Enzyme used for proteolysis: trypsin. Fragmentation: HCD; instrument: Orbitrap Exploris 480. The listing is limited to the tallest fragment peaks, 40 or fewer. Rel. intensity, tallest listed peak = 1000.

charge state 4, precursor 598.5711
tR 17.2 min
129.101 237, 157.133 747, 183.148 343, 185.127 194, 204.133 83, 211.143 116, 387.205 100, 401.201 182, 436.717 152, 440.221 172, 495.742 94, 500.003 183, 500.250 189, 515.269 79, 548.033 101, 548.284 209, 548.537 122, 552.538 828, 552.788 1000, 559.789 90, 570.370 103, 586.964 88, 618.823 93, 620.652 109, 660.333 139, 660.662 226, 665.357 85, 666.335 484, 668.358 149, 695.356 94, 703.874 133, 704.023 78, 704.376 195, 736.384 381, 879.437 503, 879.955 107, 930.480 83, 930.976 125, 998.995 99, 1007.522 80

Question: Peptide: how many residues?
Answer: 24 residues long.

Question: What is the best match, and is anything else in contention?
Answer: ALPIHTSAGHAVTQKPSSTTTTGK
Estimated probability: 99%

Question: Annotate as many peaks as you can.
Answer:
- y1-H2O, 129.101
- a2, 157.133
- internal-LP-CO, 183.148
- b2, 185.127
- y2, 204.133
- internal-LP, 211.143
- y9++, 440.221
- y15+++, 515.269
- y22++++, 552.538
- y22++++ M+1, 552.788
- y11-NH3++, 559.789
- y18+++, 586.964
- y12++, 618.823
- y19+++, 620.652
- y20+++, 666.335
- y13++, 668.358
- y7, 695.356
- y14++, 703.874
- y21+++, 704.023
- y14++ M+1, 704.376
- y22+++, 736.384
- y9, 879.437
- y18++, 879.955
- y19++, 930.480
- y19++ M+1, 930.976
- y20++, 998.995
- y10, 1007.522